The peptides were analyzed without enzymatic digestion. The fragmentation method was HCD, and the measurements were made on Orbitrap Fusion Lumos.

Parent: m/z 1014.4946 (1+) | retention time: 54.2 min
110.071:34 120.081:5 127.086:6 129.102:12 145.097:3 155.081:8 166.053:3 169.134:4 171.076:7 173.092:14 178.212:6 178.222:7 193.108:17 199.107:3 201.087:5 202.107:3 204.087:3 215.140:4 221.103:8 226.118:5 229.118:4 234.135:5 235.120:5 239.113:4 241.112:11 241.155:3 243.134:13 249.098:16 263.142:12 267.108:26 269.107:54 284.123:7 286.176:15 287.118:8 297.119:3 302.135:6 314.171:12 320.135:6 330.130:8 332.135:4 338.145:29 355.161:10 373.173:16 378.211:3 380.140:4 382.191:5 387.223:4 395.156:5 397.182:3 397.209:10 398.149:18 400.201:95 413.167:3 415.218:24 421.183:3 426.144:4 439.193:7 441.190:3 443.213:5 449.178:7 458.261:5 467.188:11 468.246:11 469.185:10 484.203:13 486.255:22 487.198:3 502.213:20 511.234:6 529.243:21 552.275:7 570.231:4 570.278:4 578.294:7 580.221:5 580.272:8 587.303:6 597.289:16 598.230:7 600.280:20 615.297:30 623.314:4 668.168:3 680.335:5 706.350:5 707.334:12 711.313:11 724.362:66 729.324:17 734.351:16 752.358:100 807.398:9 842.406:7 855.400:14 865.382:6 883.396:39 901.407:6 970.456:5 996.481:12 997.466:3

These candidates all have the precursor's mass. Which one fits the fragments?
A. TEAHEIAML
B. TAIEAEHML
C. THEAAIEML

Choice B, TAIEAEHML.

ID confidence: 99%
Peak assignments:
m/z 110.071: imm H
m/z 145.097: a2
m/z 173.092: b2
m/z 201.087: int EA
m/z 215.140: int IE-CO
m/z 239.113: int EH-CO
m/z 241.112: int HM-CO
m/z 243.134: int IE
m/z 249.098: int EH-H2O
m/z 263.142: y2
m/z 267.108: int EH
m/z 269.107: int HM
m/z 286.176: b3
m/z 314.171: int AIE
m/z 320.135: int AEH-H2O
m/z 330.130: int EAE
m/z 338.145: int AEH
m/z 380.140: int EHM-H2O
m/z 382.191: y3-H2O
m/z 387.223: a4
m/z 397.209: b4-H2O
m/z 398.149: int EHM
m/z 400.201: y3
m/z 415.218: b4
m/z 443.213: int IEAE
m/z 458.261: a5
m/z 467.188: int EAEH
m/z 468.246: b5-H2O
m/z 469.185: int AEHM
m/z 486.255: b5
m/z 511.234: y4-H2O
m/z 529.243: y4
m/z 587.303: a6
m/z 597.289: b6-H2O
m/z 600.280: y5
m/z 615.297: b6
m/z 711.313: y6-H2O
m/z 724.362: a7
m/z 729.324: y6
m/z 734.351: b7-H2O
m/z 752.358: b7
m/z 842.406: y7
m/z 855.400: a8
m/z 865.382: b8-H2O
m/z 883.396: b8
m/z 996.481: prec-H2O
m/z 997.466: prec-NH3